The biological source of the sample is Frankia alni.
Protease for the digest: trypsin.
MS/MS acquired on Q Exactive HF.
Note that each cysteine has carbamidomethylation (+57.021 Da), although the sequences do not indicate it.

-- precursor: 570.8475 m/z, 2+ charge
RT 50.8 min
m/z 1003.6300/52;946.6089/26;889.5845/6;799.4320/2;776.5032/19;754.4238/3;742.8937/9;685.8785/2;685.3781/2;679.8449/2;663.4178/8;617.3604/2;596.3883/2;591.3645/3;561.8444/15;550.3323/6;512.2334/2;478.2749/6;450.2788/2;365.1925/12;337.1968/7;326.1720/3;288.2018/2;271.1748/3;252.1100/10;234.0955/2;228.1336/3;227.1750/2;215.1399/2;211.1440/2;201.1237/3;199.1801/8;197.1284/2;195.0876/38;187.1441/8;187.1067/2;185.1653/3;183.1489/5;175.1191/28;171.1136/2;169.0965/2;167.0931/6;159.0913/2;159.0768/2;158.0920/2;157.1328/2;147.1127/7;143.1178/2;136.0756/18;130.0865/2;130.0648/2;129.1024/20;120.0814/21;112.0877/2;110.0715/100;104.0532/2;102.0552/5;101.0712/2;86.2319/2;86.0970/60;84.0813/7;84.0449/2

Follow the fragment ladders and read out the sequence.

The 2+ precursor ion, m/z 570.8475, has neutral mass 1139.680 Da.

y series (read from the C-terminus; start 19.018, water plus a proton):
y1 175.1191: +156.1013 = R
y2 288.2018: +113.0827 = L/I
y4 550.3323: +262.1305 = a mass that would fit V + Y
y5 663.4178: +113.0855 = L/I
y6 776.5032: +113.0854 = L/I
y7 889.5845: +113.0813 = L/I
y8 946.6089: +57.0244 = G
y9 1003.6300: +57.0211 = G
Remainder from the last y ion to MH+: 137.06 = H

b ladder, read from the N-terminal end, beginning with a proton (1.007):
b2 195.0876: +194.0803 = a mass that would fit G + H
b3 252.1100: +57.0224 = G
b4 365.1925: +113.0825 = L/I
b5 478.2749: +113.0824 = L/I
b6 591.3645: +113.0896 = L/I
b7 754.4238: +163.0593 = Y
Last b ion to MH+ minus water: 368.25 = an unresolved gap

b 754.4238 plus y 288.2018 differs from the neutral mass plus two protons by 99.07 = V

The match is the peptide HGGILLYVLR. Its calculated mass is 1139.682 Da. Caveat: nothing in these steps tells L from I.

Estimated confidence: very high
Fragment matches: y1 (175.1191) | y2 (288.2018) | y4 (550.3323) | y5 (663.4178) | y6 (776.5032) | y7 (889.5845) | y8 (946.6089) | y9 (1003.6300) | b2 (195.0876) | b3 (252.1100) | b4 (365.1925) | b5 (478.2749) | b6 (591.3645) | b7 (754.4238) | y1-NH3 (158.0920) | y2-NH3 (271.1748) | b3-H2O (234.0955) | a2 (167.0931) | a4 (337.1968) | a5 (450.2788) | p-H2O^2 (561.8444) | int GI-CO (143.1178) | int GI (171.1136) | int IL-CO (199.1801) | int IL (227.1750) | int GGI (228.1336) | imm(L/I) (86.0970) | imm(H) (110.0715) | imm(R-NH3) (112.0877) | imm(Y) (136.0756)